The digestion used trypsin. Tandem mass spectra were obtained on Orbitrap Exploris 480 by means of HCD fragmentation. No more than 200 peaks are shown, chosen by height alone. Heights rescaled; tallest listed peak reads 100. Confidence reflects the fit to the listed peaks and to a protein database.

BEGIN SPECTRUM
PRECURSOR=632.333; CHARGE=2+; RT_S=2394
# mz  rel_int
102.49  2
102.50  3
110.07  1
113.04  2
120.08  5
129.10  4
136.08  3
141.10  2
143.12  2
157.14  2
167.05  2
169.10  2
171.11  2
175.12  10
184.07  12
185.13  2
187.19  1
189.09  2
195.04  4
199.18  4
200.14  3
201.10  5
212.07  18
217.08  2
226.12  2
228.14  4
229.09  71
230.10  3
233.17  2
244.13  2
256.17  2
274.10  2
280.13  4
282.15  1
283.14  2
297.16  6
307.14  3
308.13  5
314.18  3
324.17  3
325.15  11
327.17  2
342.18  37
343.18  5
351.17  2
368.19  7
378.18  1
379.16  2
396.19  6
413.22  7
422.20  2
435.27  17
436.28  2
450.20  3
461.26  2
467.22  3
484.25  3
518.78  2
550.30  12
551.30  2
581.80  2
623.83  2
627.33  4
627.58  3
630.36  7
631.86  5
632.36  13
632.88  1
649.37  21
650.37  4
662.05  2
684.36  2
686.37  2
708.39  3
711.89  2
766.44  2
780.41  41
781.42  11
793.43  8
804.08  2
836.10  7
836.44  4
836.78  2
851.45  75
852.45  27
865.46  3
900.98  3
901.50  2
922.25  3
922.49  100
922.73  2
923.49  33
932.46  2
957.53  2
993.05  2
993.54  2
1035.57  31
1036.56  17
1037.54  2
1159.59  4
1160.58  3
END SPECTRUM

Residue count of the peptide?
It has 11 residues.

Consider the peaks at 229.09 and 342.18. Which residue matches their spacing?
Delta = 113.09; match: leucine or isoleucine (L/I) (residue mass 113.08).

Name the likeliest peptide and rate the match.
NNLAAMVDFIR
Estimated confidence: 0.99

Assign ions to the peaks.
175.12 -> y1, 435.27 -> y3, 550.30 -> y4, 649.37 -> y5, 780.41 -> y6, 851.45 -> y7, 922.49 -> y8, 1035.57 -> y9, 229.09 -> b2, 342.18 -> b3, 413.22 -> b4, 484.25 -> b5, 212.07 -> b2-NH3, 324.17 -> b3-H2O, 325.15 -> b3-NH3, 396.19 -> b4-NH3, 467.22 -> b5-NH3, 201.10 -> a2, 314.18 -> a3, 157.14 -> int. LA-CO, 185.13 -> int. LA, 200.14 -> int. NL-CO, 228.14 -> int. NL, 120.08 -> immonium F, 230.10 -> b2 iso1, 343.18 -> b3 iso1, 436.28 -> y3 iso1, 551.30 -> y4 iso1, 650.37 -> y5 iso1, 781.42 -> y6 iso1, 852.45 -> y7 iso1, 923.49 -> y8 iso1, 1036.56 -> y9 iso1

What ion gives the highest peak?
The signal at m/z 922.49 corresponds to y8, namely the last 8 residues (AAMVDFIR), charge 1+.

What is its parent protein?
Precorrin-6Y C5,15-methyltransferase (Decarboxylating) (SAMN02745219_00955, A0A1M6DL28, Desulfofundulus thermosubterraneus), residues 53 to 63.